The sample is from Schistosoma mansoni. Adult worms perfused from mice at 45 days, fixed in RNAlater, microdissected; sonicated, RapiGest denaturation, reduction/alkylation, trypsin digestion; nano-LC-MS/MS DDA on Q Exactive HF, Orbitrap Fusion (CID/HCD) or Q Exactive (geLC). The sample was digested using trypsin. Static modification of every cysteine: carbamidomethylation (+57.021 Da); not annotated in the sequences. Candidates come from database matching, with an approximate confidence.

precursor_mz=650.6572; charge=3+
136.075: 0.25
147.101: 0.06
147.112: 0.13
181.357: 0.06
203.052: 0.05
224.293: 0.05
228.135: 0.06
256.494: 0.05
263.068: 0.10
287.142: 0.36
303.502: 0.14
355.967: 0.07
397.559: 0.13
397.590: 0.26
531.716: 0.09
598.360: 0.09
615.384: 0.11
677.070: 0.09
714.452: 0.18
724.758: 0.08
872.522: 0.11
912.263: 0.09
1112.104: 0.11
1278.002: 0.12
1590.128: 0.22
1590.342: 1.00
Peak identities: 147.112 is y1+ +K, 615.384 is y5+, 714.452 is y6+ +V, 872.522 is y8+ +SA, 287.142 is b2+ +[Acetyl]-ML, 598.360 is y5-NH3+
Call: [Acetyl]-MLATEM[Oxidation]DLDSAVQQVLK (90%)
PTMs: acetylation on the N-terminus and oxidation on M6; Molecular formula: C82H140N20O30S2; Error: +0.6 ppm; Share of listed intensity explained: 24%; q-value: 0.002; Observed mass: 1948.950 Da